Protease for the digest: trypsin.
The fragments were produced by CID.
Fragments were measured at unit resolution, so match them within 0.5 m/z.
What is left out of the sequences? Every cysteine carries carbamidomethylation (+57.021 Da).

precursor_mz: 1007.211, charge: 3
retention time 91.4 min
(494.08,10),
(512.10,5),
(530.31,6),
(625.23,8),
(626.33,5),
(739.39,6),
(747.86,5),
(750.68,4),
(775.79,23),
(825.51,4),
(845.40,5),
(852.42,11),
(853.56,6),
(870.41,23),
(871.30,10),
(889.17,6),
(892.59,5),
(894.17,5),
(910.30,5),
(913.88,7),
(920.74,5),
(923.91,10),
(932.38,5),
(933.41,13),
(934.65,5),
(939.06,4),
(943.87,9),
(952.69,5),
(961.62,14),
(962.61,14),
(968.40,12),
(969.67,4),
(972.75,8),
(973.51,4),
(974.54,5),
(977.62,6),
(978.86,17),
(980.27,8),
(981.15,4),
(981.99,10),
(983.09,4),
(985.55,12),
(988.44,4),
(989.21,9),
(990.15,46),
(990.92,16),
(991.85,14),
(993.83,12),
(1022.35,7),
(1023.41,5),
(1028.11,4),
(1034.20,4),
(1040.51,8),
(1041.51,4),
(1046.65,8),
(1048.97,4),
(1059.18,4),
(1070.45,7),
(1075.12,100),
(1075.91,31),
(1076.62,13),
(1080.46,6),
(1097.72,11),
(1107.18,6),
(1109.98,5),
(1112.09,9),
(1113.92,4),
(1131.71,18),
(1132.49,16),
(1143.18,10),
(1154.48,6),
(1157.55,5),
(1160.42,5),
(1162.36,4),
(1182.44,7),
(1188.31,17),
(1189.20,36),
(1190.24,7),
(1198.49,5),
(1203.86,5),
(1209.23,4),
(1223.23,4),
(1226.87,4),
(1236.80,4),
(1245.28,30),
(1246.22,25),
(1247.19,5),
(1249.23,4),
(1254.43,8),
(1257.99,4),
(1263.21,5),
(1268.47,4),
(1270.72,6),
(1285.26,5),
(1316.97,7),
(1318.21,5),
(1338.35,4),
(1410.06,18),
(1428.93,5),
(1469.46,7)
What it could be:
1. SITDIINIGIGGSDLGPLM[Oxidation]VTEALKPYSK isolated at M+1 (high)
Calculated mass: 3017.5995 Da | Share of listed intensity explained: 39%
Fragment matches: 494.08: y4, 775.79: y14²⁺, 961.62: y18²⁺, 990.15: y19²⁺, 1046.65: y20²⁺, 1075.12: y21²⁺, 1131.71: y22²⁺, 1245.28: y24²⁺, 1410.06: y27²⁺, 530.31: b5, 870.41: b8, 1040.51: b10, 1097.72: b11, 1263.21: b25²⁺, 625.23: b6-H2O, 739.39: b7-H2O, 852.42: b8-H2O, 1254.43: b25-H2O²⁺, 933.41: y17²⁺ or b19-H2O²⁺, 871.30: b8 M+1, 1041.51: b10 M+1